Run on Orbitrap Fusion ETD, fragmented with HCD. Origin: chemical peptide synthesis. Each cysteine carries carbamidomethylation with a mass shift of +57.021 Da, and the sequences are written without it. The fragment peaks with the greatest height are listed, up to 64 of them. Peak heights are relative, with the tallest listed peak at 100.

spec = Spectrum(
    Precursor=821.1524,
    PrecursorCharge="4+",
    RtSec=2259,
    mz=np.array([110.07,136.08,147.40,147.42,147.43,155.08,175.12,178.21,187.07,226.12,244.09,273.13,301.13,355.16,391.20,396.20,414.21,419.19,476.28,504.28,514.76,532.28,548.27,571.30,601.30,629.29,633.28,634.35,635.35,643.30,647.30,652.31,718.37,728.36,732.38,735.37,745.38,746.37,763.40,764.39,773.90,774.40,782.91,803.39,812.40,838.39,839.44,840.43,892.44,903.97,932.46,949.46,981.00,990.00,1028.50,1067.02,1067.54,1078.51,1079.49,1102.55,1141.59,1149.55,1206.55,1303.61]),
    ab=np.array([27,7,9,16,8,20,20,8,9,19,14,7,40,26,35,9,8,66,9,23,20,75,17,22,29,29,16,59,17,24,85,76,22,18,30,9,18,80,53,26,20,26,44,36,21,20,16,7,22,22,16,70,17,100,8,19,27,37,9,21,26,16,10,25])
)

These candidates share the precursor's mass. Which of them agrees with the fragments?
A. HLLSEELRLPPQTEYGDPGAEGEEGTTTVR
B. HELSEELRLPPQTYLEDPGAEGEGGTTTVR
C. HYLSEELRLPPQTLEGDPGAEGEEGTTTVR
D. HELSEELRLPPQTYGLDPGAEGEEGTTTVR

C
b and y ions matched in the spectrum: 18 for A, 5 for B, 25 for C and 18 for D.

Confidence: 99%
Interpreted peaks:
| m/z | ion |
|---|---|
| 990.00 | b17^2 |
| 746.37 | y7-17 |
| 652.31 | y13^2 |
| 949.46 | y9 |
| 634.35 | y6 |
| 763.40 | y7 |
| 782.91 | b13^2 |
| 301.13 | b2 |
| 1078.51 | y10 |
| 732.38 | b12^2 |
| 1067.54 | b19^2 13C |
| 110.07 | imm(H) |
| 774.40 | b13-17^2 |
| 355.16 | PGAE internal |
| 764.39 | y7 13C |
| 1141.59 | b9 |
| 1303.61 | y13 |
| 643.30 | y13-18^2 |
| 571.30 | b9^2 |
| 892.44 | y8 |
| 903.97 | b15^2 |
| 1102.55 | b20^2 |
| 773.90 | b13-18^2 |
| 175.12 | y1 |
| 155.08 | PG internal |
| 514.76 | b8^2 |
| 1067.02 | b19^2 |
| 226.12 | PQ internal |
| 745.38 | y7-18 |
| 635.35 | y6 13C |
| 981.00 | b17-18^2 |
| 1149.55 | y11 |
| 839.44 | b14^2 |
| 1206.55 | y12 |
| 187.07 | EG internal |
| 476.28 | y4 |
| 396.20 | b3-18 |
| 735.37 | b20^3 |
| 414.21 | b3 |
| 1028.50 | b8 |
| 273.13 | a2 |
| 136.08 | imm(Y) |